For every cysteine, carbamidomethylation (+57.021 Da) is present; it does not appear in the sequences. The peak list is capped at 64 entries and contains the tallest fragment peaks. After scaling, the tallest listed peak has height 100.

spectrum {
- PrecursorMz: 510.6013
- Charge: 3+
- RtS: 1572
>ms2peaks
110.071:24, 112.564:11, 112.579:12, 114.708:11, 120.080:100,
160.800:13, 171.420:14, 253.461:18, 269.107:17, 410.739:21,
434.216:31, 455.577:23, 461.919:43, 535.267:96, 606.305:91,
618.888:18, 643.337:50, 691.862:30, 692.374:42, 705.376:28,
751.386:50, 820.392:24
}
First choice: FPTHVKDVATVCR 99%
Mods: only the fixed ones; Formula: C67H108N20O19S; Precursor error: +0.0 ppm; Intensity explained: 67%; Cleavages seen: 7 of 12; Organism: Homo sapiens; Observed mass: 1528.782 Da; Order not shown by the fragments: T3-K6, V11-R13
Annotated peaks:
120.080	imm F
535.267	y4
606.305	y5
643.337	y11^2
692.374	b6-18
434.216	y3
691.862	y12^2
705.376	y6
110.071	imm H
820.392	y7

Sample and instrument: This sample is of Homo sapiens origin. Conditions of this sample: strain: HAP1; material: cells; genotype: ADO knockout, transfected with JUNB-FLAG plasmid; health: chronic myelogenous leukemia derived cell line; treatment: non-targeting control siRNA; dose: 25 nM siRNA; medium: IMDM; extract: JUNB-FLAG immunoprecipitation (Flag-Trap), Arg-C digest. Spectra from Orbitrap Eclipse, fragmentation method HCD.